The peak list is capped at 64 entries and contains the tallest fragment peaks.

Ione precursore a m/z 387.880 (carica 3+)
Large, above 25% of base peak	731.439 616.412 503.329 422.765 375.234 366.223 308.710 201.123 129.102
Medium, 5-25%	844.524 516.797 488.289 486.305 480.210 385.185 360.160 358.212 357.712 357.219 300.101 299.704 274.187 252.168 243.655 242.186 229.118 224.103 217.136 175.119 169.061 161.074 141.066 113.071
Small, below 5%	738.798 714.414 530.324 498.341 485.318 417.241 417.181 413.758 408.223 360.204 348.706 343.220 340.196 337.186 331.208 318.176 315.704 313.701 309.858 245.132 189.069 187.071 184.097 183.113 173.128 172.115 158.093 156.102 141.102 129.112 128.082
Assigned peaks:
* 375.234 = y3 +LDK
* 503.329 = y4 +K
* 252.168 = y4++
* 616.412 = y5 +I
* 308.710 = y5++
* 731.439 = y6 +D
* 366.223 = y6++
* 844.524 = y7 +I
* 422.765 = y7++
* 488.289 = y8++ +M
* 516.797 = y9++ +G
* 187.071 = b2 +EG
* 129.102 = y1-H2O
* 357.219 = y3-H2O
* 485.318 = y4-H2O
* 486.305 = y4-NH3
* 243.655 = y4-NH3++
* 299.704 = y5-H2O++
* 714.414 = y6-NH3
* 357.712 = y6-NH3++
* 413.758 = y7-H2O++
* 169.061 = b2-H2O
* 300.101 = b3-H2O
* 360.160 = MID internal
Candidate peptides: {"EGMIDIKLDK": "90%"}
Mods: none | Calculated mass: 1160.6111 Da | Bonds covered: 7 of 9 | Observed mass: 1160.618 Da | Stretches of unproven order: L8-K10

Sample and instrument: Sample source (organism): Homo sapiens. The sample was digested using trypsin. Fragmentation technique: HCD.